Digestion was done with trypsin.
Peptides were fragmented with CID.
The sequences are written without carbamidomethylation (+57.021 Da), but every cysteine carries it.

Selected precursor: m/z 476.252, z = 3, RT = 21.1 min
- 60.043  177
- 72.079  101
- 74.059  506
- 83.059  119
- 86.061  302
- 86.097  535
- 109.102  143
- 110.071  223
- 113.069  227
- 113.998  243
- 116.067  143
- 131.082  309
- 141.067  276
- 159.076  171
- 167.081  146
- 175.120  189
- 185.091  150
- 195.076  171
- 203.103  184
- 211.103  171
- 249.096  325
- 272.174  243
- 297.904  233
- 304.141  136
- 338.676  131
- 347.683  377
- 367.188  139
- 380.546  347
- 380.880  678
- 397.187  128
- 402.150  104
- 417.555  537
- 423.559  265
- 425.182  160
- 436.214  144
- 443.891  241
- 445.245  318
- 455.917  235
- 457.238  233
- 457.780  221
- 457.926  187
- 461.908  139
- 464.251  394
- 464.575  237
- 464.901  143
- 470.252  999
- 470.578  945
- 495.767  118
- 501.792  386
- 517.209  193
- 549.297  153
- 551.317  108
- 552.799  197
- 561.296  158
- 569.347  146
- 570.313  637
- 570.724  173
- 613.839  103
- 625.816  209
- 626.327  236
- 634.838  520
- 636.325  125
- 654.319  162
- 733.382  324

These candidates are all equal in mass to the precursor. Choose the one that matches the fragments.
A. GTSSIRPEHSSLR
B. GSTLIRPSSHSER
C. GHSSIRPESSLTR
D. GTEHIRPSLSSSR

Result: D, GTEHIRPSLSSSR.

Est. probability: 99%
Peak annotations: 470.252 is parent-H2O^3, 470.578 is parent-NH3^3, 570.313 is y_10^2, 86.097 is immonium L/I, 634.838 is y_11^2, 74.059 is immonium T, 501.792 is y_9^2, 347.683 is b_6^2, 380.546 is y_10^3, 733.382 is y_7, 445.245 is y_8^2, 131.082 is a_2, 141.067 is b_2-H2O, 423.559 is y_11^3, 626.327 is y_11-NH3^2, 110.071 is immonium H, 175.120 is y_1, 159.076 is b_2, 425.182 is b_4, 549.297 is y_5, 185.091 is int. PS, 167.081 is int. PS-H2O, 436.214 is y_4, 338.676 is b_6-H2O^2, 636.325 is y_6